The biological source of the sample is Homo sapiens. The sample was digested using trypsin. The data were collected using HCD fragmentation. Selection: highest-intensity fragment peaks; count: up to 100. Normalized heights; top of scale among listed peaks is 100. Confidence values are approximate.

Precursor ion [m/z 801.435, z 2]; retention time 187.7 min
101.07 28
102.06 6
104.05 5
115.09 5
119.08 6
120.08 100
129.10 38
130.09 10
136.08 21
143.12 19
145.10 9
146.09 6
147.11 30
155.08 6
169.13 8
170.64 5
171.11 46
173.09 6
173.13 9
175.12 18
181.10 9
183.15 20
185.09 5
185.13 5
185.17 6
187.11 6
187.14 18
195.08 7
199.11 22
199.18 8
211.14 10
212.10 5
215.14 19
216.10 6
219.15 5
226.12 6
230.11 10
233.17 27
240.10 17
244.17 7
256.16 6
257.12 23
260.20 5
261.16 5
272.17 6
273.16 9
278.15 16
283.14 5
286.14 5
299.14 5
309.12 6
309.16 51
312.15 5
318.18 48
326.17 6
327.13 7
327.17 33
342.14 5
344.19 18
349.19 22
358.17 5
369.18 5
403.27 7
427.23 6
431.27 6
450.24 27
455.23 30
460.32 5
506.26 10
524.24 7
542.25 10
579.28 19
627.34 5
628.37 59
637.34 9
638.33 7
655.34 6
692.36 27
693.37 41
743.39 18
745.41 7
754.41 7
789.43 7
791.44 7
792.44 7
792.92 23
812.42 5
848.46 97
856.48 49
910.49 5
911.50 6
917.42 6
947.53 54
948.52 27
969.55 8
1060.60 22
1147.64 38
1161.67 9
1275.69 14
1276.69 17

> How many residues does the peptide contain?
It contains 15 residues.

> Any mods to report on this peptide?
The answer is no.

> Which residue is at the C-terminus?
Lysine, i.e. K.

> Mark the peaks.
y1 = 147.11, y2 = 278.15, y3 = 349.19, y4 = 450.24, y5 = 579.28, y6 = 692.36, y7 = 791.44, y8 = 848.46, y9 = 947.53, y10 = 1060.60, y11 = 1147.64, y12 = 1275.69, b2 = 199.11, b3 = 327.17, b4 = 455.23, b5 = 542.25, b6 = 655.34, b7 = 754.41, y1-H2O = 129.10, y1-NH3 = 130.09, y13-H2O++ = 693.37, b2-H2O = 181.10, b3-H2O = 309.16, b5-H2O = 524.24, b6-H2O = 637.34, a2 = 171.11, a4 = 427.23, a6 = 627.34, precursor-NH3++ = 792.92, internal TA-CO = 145.10, internal TA-H2O = 155.08, internal TA = 173.09, internal TQ-H2O = 212.10, internal QS = 216.10, internal TQ = 230.11, internal QQ = 257.12, internal TQQ = 358.17, Imm-Q = 101.07, Imm-E = 102.06, Imm-M = 104.05, y7 iso1 = 792.44, y12 iso1 = 1276.69

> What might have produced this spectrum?
PTQQSLVGVLETAMK
Posterior probability: 0.99
Not ruled out: none